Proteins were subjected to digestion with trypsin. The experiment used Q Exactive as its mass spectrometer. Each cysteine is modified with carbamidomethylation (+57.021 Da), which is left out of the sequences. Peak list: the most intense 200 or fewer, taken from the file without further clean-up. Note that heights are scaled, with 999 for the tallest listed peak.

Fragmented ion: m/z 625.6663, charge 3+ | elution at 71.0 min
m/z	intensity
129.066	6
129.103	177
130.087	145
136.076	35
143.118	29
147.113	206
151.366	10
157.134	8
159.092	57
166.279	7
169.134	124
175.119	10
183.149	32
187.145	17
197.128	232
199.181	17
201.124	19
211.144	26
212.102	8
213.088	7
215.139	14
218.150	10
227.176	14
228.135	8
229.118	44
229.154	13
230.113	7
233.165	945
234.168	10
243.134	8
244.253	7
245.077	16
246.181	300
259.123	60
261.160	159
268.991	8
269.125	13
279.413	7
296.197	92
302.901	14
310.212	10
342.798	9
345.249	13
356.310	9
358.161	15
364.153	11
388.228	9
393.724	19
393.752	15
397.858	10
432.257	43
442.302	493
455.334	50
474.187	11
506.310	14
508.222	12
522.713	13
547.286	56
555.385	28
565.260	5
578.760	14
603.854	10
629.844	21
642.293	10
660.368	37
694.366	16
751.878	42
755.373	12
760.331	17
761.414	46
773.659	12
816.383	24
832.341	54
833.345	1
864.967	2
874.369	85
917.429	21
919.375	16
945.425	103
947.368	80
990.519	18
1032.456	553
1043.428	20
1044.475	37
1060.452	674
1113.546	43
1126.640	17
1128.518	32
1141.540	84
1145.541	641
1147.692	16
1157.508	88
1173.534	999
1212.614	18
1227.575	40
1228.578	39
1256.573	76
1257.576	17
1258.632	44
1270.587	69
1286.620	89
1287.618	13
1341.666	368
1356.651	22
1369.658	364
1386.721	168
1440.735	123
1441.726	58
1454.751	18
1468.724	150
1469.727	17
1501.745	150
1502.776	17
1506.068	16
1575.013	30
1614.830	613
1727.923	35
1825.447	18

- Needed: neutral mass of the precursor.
  Result 1873.977 Da; calc: (m/z − 1.00728) × 3.

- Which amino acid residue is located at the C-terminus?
  Lysine [K].

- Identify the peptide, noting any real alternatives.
  FILDEMDRNWLPVVK
Match probability: 99%
Lower-ranked matches: none

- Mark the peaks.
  {"147.113": "y1", "246.181": "y2", "345.249": "y3", "442.302": "y4", "555.385": "y5", "506.310": "y8++", "1126.640": "y9", "1386.721": "y11", "1501.745": "y12", "1614.830": "y13", "1727.923": "y14", "261.160": "b2", "129.103": "y1-H2O", "130.087": "y1-NH3", "229.154": "y2-NH3", "233.165": "a2", "296.197": "internal-PVV", "310.212": "internal-LPV", "358.161": "internal-LDE", "159.092": "imm W", "234.168": "a2 13C"}